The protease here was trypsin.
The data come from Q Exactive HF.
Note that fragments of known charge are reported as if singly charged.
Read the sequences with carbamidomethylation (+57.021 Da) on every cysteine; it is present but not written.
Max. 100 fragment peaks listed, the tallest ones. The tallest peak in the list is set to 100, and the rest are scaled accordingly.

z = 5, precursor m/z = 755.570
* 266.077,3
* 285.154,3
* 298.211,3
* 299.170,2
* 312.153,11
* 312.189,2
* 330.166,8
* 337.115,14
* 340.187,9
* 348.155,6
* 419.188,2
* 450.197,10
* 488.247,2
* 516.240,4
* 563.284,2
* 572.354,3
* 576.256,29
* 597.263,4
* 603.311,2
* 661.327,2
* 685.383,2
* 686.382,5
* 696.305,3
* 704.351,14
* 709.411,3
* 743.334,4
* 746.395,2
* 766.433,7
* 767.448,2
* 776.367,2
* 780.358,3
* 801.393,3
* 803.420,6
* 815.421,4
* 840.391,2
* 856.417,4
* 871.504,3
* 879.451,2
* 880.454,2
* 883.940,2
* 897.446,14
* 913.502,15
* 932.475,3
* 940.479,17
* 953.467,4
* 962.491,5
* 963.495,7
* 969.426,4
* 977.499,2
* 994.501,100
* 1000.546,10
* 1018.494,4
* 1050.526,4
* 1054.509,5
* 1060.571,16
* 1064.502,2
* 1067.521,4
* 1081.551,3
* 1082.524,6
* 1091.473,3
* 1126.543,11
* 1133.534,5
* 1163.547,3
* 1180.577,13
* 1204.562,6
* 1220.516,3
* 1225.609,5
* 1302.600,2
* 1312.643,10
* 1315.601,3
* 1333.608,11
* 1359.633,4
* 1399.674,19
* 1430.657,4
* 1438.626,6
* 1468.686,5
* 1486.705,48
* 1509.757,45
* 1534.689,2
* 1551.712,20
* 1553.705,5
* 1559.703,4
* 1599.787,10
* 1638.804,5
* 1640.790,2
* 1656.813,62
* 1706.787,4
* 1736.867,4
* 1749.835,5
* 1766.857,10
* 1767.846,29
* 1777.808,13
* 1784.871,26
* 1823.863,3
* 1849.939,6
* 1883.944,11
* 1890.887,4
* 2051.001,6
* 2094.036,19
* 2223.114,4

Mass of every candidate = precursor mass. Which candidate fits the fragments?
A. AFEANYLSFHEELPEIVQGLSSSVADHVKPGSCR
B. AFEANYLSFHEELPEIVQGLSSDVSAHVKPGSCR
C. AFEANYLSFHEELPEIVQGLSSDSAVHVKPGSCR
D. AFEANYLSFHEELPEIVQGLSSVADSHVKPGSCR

Option A, AFEANYLSFHEELPEIVQGLSSSVADHVKPGSCR.

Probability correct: 0.99
Identified fragments:
int. VQG: 285.154
int. QGL: 299.170
int. ELP: 340.187
b(3): 348.155
b(4): 419.188
y(5): 576.256
b(6): 696.305
y(6): 704.351
b(13)^2: 776.367
y(7): 803.420
y(17)-H2O^2: 883.940
y(8): 940.479
y(10): 1126.543
y(11): 1225.609
y(12): 1312.643
y(13): 1399.674
b(12): 1438.626
y(14)-H2O: 1468.686
y(14): 1486.705
b(13)-NH3: 1534.689
b(13): 1551.712
y(15): 1599.787
y(16)-H2O: 1638.804
y(16): 1656.813
y(17)-H2O: 1766.857
y(17)-NH3: 1767.846
b(15): 1777.808
y(17): 1784.871
y(18): 1883.944
b(16): 1890.887
y(21): 2223.114